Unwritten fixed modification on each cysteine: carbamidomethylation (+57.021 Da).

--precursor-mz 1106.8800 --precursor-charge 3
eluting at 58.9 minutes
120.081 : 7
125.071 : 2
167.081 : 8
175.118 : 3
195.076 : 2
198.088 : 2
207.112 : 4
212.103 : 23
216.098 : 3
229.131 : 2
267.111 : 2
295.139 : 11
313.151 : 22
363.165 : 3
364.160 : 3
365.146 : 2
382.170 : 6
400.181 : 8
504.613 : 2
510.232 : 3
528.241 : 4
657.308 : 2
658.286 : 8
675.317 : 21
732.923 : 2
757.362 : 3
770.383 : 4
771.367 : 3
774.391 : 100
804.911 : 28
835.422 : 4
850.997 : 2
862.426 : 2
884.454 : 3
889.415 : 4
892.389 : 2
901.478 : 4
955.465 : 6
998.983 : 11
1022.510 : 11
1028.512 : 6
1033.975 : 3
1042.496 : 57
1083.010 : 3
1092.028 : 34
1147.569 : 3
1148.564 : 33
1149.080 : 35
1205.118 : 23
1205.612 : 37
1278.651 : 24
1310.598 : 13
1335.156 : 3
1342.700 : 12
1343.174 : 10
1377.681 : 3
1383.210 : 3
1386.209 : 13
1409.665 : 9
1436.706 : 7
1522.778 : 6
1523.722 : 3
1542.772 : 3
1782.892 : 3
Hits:
1) FSPNTSQFLLVSSWDTSVRLYDVPANSMR isolated at M+1	0.90
Molecular formula: C148H225N39O46S | Matched intensity: 79% | Bond coverage: 17 of 28
Peaks accounted for: 120.081: immonium F | 175.118: y1 | 198.088: NT-H2O internal | 207.112: a2 | 212.103: PN internal | 216.098: NT internal | 295.139: PNT-H2O internal | 313.151: PNT internal | 363.165: SQF internal | 400.181: SPNT internal | 528.241: PNTSQ internal | 657.308: y6-H2O | 658.286: y6-NH3 | 675.317: y6 | 757.362: y7-NH3 | 774.391: y7 | 804.911: y14²⁺ | 862.426: y15²⁺ | 889.415: y8 | 892.389: b8-NH3 | 955.465: y16²⁺ | 998.983: y17²⁺ | 1022.510: b9 | 1028.512: y27³⁺ | 1033.975: y18-NH3²⁺ | 1042.496: y18²⁺ | 1083.010: y19-H2O²⁺ | 1092.028: y19²⁺ | 1147.569: y10-H2O | 1148.564: y20²⁺ | 1205.118: y21²⁺ | 1205.612: y21²⁺ 13C | 1278.651: y22²⁺ | 1342.700: y23²⁺ | 1377.681: y24-NH3²⁺ | 1386.209: y24²⁺ | 1436.706: y25²⁺

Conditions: The sample originates from Homo sapiens. The sample was digested using trypsin. The data were collected using HCD fragmentation.